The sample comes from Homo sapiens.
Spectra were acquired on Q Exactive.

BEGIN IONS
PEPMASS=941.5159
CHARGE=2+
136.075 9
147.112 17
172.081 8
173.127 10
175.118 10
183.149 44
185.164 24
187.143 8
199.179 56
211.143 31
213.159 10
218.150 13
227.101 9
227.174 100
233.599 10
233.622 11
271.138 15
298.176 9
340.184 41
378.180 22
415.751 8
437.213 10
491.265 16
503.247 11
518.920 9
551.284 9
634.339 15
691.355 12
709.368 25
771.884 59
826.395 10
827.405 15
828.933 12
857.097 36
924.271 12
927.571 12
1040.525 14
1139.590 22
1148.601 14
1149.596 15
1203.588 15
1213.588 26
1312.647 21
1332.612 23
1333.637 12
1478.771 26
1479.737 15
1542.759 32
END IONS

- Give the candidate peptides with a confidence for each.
  LLLPLEYM(ox)AIFALC(cam)AK
Confidence: 99%
Close rivals: none

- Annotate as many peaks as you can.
  136.08 (imm Y) | 147.11 (y1) | 183.15 (internal LP-CO) | 199.18 (a2) | 211.14 (internal LP) | 218.15 (y2) | 227.17 (b2) | 340.18 (internal PLE) | 378.18 (y3) | 491.27 (y4) | 503.25 (internal PLEY) | 709.37 (y6) | 771.88 (y13²⁺) | 1040.53 (y9) | 1139.59 (y10-CH4SO) | 1203.59 (y10) | 1332.61 (y11) | 1333.64 (y11 M+1) | 1478.77 (y13-CH4SO) | 1542.76 (y13)

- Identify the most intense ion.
  The m/z 227.174 peak is b2, meaning the first 2 residues (LL), charge 1+.

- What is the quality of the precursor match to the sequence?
  The deviation from the calculated m/z of 941.5145 is +1.5 ppm.